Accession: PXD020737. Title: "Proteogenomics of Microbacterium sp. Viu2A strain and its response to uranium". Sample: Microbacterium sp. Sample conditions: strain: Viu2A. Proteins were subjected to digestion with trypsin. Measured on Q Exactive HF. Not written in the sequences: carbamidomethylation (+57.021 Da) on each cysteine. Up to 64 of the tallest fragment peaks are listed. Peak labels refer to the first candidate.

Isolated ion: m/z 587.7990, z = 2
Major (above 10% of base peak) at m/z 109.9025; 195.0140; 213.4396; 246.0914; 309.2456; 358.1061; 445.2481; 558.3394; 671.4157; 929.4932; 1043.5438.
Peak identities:
* 445.25 = y4
* 558.34 = y5 +L
* 671.42 = y6 +L
* 929.49 = y8 +EE
* 1043.54 = y9 +N
* 246.09 = b2 +MN
* 358.11 = b3-NH3
Best match: MNEELLAQAR
P(correct): 0.99
Chemical formula: C48H83N15O17S; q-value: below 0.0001; Precursor neutral mass: 1173.583 Da; Order taken from the database: A7-R10